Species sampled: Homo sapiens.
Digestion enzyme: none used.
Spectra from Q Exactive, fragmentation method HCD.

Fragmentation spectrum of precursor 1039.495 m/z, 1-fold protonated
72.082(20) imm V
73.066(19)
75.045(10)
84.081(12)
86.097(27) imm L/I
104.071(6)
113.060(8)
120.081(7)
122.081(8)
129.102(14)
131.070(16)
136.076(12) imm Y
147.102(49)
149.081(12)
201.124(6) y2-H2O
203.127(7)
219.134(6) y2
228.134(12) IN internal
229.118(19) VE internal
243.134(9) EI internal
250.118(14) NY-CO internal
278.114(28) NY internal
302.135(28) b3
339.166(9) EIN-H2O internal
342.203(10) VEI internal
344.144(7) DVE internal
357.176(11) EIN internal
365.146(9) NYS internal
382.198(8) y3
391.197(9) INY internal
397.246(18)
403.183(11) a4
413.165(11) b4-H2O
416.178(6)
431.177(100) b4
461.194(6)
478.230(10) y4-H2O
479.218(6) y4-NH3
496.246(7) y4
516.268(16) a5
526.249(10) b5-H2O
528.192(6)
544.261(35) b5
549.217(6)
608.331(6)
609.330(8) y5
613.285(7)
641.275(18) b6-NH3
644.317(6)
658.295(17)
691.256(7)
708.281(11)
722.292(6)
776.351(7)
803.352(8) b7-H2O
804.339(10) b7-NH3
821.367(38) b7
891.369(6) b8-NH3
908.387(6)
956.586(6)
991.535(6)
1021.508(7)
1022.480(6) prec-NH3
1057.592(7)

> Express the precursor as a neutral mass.
The m/z less the proton mass (1.00728), all multiplied by 1, is 1038.488 Da.

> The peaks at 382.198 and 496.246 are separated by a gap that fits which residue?
Gap: 114.048 | Match: asparagine (N) | Residue mass: 114.043

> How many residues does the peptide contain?
The peptide has 9 residues.

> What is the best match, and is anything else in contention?
SDVEINYSL [99%]

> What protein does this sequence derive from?
BOS complex subunit NOMO1 (NOMO1, Q15155), residues 45 to 53; the same sequence is also encoded elsewhere (other genes: 2).

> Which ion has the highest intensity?
The peak at m/z 431.177 belongs to b4, i.e. the first 4 residues (SDVE), charge 1+.